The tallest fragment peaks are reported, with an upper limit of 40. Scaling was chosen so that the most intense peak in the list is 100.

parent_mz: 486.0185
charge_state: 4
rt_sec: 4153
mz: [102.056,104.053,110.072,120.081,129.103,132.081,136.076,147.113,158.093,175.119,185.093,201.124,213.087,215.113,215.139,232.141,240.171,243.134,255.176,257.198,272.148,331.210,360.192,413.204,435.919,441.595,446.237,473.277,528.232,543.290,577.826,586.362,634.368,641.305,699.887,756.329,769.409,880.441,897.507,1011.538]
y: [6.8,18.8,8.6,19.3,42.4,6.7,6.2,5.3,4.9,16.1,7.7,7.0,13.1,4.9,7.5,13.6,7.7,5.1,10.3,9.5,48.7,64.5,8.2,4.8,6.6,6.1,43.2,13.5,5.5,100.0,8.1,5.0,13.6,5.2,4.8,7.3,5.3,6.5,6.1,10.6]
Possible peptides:
1) KKPSLDDLKELMPDVGR - 0.99
Share of listed intensity explained: 79%
Protein: Probable E3 ubiquitin-protein ligase HERC4 (HERC4, Q5GLZ8)
Organism: Homo sapiens
Order not shown by the fragments: P3-L8, K9-E10
Assigned peaks:
immonium E 102.06
immonium M 104.05
b(2)++ 129.10
y(1)-NH3 158.09
y(1) 175.12
internal PS 185.09
internal SL 201.12
internal PD 213.09
y(2)-NH3 215.11
internal EL-CO 215.14
y(2) 232.14
b(2)-NH3 240.17
internal EL 243.13
b(2) 257.20
y(5)++ 272.15
y(3) 331.21
internal PSLD 413.20
y(4) 446.24
internal PSLDD 528.23
y(5) 543.29
b(10)++ 577.83
b(11)++ 634.37
b(12)++ 699.89
y(7)-H2O 769.41
b(8) 897.51

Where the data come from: Sample from Homo sapiens. Conditions of this sample: material: bladder tissue; method: LC-MS/MS, Q Exactive HF. Proteins were digested with trypsin. The spectra were recorded with HCD fragmentation.